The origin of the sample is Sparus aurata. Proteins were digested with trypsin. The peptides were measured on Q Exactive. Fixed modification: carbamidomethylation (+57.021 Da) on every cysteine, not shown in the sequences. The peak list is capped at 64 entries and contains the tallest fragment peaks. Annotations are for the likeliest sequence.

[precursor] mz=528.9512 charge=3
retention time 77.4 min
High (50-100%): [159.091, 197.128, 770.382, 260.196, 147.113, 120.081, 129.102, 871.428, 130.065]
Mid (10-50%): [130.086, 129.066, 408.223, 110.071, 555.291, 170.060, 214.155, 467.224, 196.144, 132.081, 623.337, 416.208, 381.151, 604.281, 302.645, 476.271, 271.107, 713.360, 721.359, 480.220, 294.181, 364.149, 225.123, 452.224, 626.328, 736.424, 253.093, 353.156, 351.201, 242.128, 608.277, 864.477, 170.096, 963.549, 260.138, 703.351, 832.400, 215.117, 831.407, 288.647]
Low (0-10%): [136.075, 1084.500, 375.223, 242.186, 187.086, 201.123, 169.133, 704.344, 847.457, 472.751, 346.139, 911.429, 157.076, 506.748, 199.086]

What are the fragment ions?
147.113 (y1 +K), 260.196 (y2 +I), 375.223 (y3 +D), 476.271 (y4 +T), 623.337 (y5 +F), 736.424 (y6 +I), 864.477 (y7 +Q), 963.549 (y8 +V), 721.359 (b7), 555.291 (b10^2 +QIF), 129.102 (y1-H2O), 130.086 (y1-NH3), 242.186 (y2-H2O), 847.457 (y7-NH3), 225.123 (b2-NH3), 467.224 (b5-H2O), 604.281 (b6-H2O), 302.645 (b6-H2O^2), 703.351 (b7-H2O), 704.344 (b7-NH3), 831.407 (b8-H2O), 832.400 (b8-NH3), 416.208 (b8-H2O^2), 472.751 (b9-H2O^2), 214.155 (a2), 129.066 (internal GA), 253.093 (internal DH), 346.139 (internal FTD-H2O), 364.149 (internal FTD), 381.151 (internal GADH), 480.220 (internal DHVQ), 110.071 (imm(H)), 120.081 (imm(F))

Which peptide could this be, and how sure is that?
- QIGADHVQIFTDIK (confidence 0.99)

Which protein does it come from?
Zgc:162297 (zgc:162297, A0A671U2T2), residues 146 to 159.

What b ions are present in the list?
b7 and b10.

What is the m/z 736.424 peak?
The annotation at m/z 736.424 is y6, which stands for the last 6 residues (IFTDIK), charge 1+.